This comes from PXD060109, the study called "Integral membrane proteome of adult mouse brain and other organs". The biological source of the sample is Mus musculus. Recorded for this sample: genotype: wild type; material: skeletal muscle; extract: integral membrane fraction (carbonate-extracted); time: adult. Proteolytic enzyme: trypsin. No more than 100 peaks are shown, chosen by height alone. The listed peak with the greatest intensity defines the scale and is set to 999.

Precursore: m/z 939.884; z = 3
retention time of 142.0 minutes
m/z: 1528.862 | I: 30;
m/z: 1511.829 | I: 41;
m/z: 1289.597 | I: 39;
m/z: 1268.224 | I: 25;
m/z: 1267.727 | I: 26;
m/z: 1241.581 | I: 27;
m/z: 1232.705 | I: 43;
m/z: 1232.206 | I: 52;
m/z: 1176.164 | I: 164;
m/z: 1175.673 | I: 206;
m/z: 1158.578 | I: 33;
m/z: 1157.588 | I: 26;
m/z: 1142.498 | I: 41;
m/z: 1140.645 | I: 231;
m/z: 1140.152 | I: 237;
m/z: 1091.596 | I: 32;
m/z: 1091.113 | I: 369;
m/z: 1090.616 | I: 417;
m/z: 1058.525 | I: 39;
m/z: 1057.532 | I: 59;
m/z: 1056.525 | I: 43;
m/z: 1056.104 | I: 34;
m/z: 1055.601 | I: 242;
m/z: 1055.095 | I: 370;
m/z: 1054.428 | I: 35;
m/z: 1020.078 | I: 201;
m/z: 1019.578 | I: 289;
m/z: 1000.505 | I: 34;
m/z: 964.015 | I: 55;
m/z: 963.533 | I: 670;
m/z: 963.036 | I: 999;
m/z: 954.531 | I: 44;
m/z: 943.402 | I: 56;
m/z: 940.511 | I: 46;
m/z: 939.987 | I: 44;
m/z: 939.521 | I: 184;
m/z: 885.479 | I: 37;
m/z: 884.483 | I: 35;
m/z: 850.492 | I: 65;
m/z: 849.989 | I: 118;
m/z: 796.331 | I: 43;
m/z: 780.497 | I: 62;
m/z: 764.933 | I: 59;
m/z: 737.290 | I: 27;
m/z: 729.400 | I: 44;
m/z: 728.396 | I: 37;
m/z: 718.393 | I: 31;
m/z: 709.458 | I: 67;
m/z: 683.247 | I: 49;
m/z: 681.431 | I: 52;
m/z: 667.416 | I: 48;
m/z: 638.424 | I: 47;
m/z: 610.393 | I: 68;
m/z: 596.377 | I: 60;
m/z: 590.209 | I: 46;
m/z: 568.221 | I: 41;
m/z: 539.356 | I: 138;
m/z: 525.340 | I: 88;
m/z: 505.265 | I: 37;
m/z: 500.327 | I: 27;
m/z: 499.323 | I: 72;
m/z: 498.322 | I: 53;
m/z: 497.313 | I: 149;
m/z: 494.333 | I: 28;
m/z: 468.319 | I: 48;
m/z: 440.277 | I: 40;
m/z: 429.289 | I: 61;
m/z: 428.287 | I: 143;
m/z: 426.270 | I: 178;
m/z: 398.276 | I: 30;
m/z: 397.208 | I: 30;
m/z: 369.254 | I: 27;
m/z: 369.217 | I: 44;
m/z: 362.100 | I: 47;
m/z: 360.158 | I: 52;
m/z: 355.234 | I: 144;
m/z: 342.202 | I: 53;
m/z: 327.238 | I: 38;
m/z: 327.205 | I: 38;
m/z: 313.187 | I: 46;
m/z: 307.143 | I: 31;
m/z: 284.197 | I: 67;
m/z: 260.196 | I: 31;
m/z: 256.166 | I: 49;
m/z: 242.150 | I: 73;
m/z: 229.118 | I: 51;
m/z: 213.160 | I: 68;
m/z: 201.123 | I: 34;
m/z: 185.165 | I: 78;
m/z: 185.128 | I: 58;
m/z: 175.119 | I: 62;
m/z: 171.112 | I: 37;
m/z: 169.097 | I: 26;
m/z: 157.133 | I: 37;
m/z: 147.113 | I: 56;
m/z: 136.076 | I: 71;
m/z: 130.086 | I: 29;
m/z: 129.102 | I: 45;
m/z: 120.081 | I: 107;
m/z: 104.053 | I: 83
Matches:
1. IAVALAVAAIPEGLPAVITTC[Carbamidomethyl]LALGTRR - 90%
Chemical formula: C126H221N35O35S; Matched intensity: 65%; Backbone bonds with an ion: 12 of 27; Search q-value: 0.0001; Observed mass: 2816.630 Da; Order taken from the database: I1-A2, P11-E12, G13-L14, P15-R27
Annotated peaks: 963.04 = y18^2+, 963.53 = y18^2+ isotope, 1090.62 = y21^2+, 1055.10 = y20^2+, 1091.11 = y21^2+ isotope, 1019.58 = y19^2+, 1055.60 = y20^2+ isotope, 1140.15 = y22^2+, 1140.65 = y22^2+ isotope, 1175.67 = y23^2+, 1020.08 = y19^2+ isotope, 1176.16 = y23^2+ isotope, 355.23 = b4, 539.36 = b6, 849.99 = y16^2+, 242.15 = internal AVA, 709.46 = b8, 284.20 = b3, 850.49 = y16^2+ isotope, 175.12 = y1, 780.50 = b9, 764.93 = y14^2+, 185.13 = b2, 1232.21 = y24^2+, 256.17 = internal ALA, 468.32 = b5, 638.42 = b7, 313.19 = internal AVAA, 954.53 = y18-NH3^2+, 1232.71 = y24^2+ isotope, 1511.83 = y14-NH3, 327.24 = a4, 171.11 = internal AV, 157.13 = a2, 1056.10 = y20^2+ 2nd isotope, 1528.86 = y14, 397.21 = internal IPEG, 169.10 = internal PA, 1267.73 = y25^2+, 1268.22 = y25^2+ isotope
Probably co-isolated: IVEYLQSYDEITAMTGDGVNDAPALK (3+), giving 147.11 = y1, 213.16 = b2, 260.20 = y2, 342.20 = b3, 428.29 = y4, 499.32 = y5, 505.27 = b4, 728.40 = y7, 884.48 = y9, 1056.53 = y11